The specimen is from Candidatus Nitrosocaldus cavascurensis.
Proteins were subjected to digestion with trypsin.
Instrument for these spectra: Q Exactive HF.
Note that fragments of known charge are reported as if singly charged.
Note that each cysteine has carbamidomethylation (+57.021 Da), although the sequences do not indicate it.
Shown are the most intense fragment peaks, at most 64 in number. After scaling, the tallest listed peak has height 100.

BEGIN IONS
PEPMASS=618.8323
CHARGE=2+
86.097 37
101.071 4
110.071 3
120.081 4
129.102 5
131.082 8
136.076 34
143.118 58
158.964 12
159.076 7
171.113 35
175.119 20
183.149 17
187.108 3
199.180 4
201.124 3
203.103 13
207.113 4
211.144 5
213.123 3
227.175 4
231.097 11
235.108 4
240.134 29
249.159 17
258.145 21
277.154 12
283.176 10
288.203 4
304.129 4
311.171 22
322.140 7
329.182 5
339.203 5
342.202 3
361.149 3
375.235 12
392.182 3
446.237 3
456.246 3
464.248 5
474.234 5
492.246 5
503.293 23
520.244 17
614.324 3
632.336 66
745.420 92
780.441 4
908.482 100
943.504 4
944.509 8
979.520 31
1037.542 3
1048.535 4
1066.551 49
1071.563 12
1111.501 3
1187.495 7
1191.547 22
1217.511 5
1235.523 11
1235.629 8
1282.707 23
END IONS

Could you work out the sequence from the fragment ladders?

The uncharged mass of the precursor at m/z 618.8323 (2+) is 1235.650 Da.

Starting from water plus a proton (19.018), the y series reads from the C-terminus:
y1 175.119: +156.101 = R
y2 288.203: +113.084 = L/I
y3 375.235: +87.032 = S
y4 503.293: +128.058 = Q
y5 632.336: +129.043 = E
y6 745.420: +113.084 = L/I
y7 908.482: +163.062 = Y
y8 979.520: +71.038 = A
y9 1066.551: +87.031 = S
From the final y ion to the full peptide (MH+): 170.11 = possibly A + V, or G + L/I (order not shown)

b series from the N-terminal end, starting value H+ (1.007):
b2 171.113: +170.106 = possibly A + V, or G + L/I (order not shown)
b3 258.145: +87.032 = S
b4 329.182: +71.037 = A
b5 492.246: +163.064 = Y

From these steps alone: [gap 170.106]SAYLEQSLR. Mass does not tell L from I, so L stands for either.

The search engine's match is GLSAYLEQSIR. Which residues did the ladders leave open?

Gap 170.106 -> GL (170.106)
Whole peptide: calculated 1235.651 Da, measured 1235.650.

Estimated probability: 99%
Interpreted peaks:
m/z 86.097: immonium L/I
m/z 101.071: immonium Q
m/z 131.082: int(SA-CO)
m/z 136.076: immonium Y
m/z 143.118: a2
m/z 159.076: int(SA)
m/z 171.113: b2
m/z 175.119: y1
m/z 201.124: int(LS)
m/z 207.113: int(AY-CO)
m/z 235.108: int(AY)
m/z 240.134: b3-H2O
m/z 249.159: int(YL-CO)
m/z 258.145: b3
m/z 277.154: int(YL)
m/z 288.203: y2
m/z 304.129: int(SAY-H2O)
m/z 311.171: b4-H2O
m/z 322.140: int(SAY)
m/z 329.182: b4
m/z 375.235: y3
m/z 464.248: a5
m/z 474.234: b5-H2O
m/z 492.246: b5
m/z 503.293: y4
m/z 614.324: y5-H2O
m/z 632.336: y5
m/z 745.420: y6
m/z 908.482: y7
m/z 979.520: y8
m/z 1048.535: y9-H2O
m/z 1066.551: y9